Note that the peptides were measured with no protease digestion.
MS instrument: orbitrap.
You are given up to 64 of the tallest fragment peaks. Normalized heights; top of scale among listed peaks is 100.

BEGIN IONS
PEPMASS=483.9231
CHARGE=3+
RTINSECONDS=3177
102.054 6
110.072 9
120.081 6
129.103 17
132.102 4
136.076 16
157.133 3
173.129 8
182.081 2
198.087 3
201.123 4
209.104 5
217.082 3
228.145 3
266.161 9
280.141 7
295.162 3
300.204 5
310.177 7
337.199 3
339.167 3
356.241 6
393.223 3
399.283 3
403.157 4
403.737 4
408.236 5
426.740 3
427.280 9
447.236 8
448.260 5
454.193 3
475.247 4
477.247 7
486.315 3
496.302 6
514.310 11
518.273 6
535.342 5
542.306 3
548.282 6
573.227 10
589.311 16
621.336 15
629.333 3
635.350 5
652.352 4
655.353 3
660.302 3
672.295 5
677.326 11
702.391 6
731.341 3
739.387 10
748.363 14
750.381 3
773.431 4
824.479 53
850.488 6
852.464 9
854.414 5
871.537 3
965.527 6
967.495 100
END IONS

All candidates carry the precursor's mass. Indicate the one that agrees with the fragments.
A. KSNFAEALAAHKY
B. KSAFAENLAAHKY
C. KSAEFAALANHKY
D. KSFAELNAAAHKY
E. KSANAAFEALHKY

A, peptide KSNFAEALAAHKY. The matched b and y ions number 13 for A, 8 for B, 3 for C, 6 for D and 3 for E.

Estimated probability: 0.99
Ion assignments:
mz,ion
102.05,immonium E
110.07,immonium H
120.08,immonium F
136.08,immonium Y
182.08,y1
280.14,int AAH
295.16,y5(2+)
310.18,y2
337.20,int AHK
339.17,b6(2+)
393.22,int LAAH
408.24,int AAHK
447.24,y3
477.25,b4
518.27,y4
548.28,b5
589.31,y5
660.30,b6-17
677.33,b6
702.39,y6
731.34,b7-17
748.36,b7
773.43,y7